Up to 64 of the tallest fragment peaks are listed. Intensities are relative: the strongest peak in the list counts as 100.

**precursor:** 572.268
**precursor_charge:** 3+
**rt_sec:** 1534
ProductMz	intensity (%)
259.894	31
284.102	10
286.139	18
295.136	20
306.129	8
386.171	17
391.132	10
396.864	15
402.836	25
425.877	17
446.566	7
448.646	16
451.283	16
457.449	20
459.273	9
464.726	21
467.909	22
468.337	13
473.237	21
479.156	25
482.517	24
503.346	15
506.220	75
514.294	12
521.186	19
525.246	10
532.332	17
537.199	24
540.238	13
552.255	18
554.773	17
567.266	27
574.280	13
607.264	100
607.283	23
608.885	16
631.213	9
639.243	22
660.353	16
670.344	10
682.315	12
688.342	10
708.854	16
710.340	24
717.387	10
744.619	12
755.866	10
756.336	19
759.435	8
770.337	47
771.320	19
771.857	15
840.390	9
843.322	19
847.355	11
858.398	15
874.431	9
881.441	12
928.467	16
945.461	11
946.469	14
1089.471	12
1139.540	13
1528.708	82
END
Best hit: WNNRVGFAYTDTDR
Probability: 99%
Chemical formula: C75H107N23O24
Calculated mass: 1713.7859 Da
Share of listed intensity explained: 40%
Measured neutral mass: 1713.782 Da
Order taken from the database: N2-R4, G6-F7, D11-R14
Annotation:
mz,ion
284.102,b2-NH3+
286.139,b4++
295.136,y5-H2O++
464.726,b8-NH3++
473.237,b8++
506.220,y4+
554.773,b9++
607.264,y5+
670.344,b5+
710.340,b6-NH3+
755.866,y13-H2O++
756.336,y13-NH3++
770.337,y6+
874.431,b7+
945.461,b8+
1528.708,y13+

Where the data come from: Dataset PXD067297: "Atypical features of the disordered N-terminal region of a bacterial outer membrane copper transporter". The sample under study is from Caulobacter vibrioides NA1000. Sample conditions: strain: NA1000; medium: PYE. The peptides come from proteins digested with trypsin. MS/MS acquired on timsTOF Pro.